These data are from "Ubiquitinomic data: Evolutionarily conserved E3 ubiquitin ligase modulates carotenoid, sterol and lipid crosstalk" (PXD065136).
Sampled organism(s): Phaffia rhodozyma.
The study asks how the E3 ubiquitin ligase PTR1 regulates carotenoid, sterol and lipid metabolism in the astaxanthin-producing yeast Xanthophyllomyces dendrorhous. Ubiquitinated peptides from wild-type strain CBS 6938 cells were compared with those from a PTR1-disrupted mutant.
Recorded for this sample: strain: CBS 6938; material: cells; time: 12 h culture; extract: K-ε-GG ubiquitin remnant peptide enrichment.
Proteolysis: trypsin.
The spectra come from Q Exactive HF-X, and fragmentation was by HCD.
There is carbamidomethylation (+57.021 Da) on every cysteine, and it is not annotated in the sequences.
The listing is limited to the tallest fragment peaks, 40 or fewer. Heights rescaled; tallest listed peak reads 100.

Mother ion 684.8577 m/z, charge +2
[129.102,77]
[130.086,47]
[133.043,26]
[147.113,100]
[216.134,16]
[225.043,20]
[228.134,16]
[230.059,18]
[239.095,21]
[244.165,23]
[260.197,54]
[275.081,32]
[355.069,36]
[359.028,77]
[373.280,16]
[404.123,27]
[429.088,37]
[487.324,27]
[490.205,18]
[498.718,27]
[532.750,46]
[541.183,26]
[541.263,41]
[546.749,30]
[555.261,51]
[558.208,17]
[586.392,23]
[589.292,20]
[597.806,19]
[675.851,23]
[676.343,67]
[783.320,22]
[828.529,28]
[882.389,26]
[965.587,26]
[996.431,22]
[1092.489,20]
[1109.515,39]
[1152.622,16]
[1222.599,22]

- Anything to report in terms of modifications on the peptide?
  Yes, as follows: a diglycine remnant of ubiquitin on K5.

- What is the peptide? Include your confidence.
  {"CNEHK[GG]VNLIK": "99%"}

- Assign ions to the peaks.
  147.11: y(1); 260.20: y(2); 373.28: y(3); 487.32: y(4); 586.39: y(5); 828.53: y(6); 965.59: y(7); 275.08: b(2); 404.12: b(3); 541.18: b(4); 783.32: b(5); 882.39: b(6); 996.43: b(7); 498.72: b(7)^2+; 1109.52: b(8); 555.26: b(8)^2+; 1222.60: b(9); 129.10: y(1)-H2O; 130.09: y(1)-NH3; 490.21: b(7)-NH3^2+; 1092.49: b(8)-NH3; 546.75: b(8)-NH3^2+; 133.04: a(1); 675.85: p-H2O^2+; 676.34: p-NH3^2+; 228.13: NL internal

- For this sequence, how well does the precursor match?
  From the calculated m/z, 684.8563, an error of +2.1 ppm follows.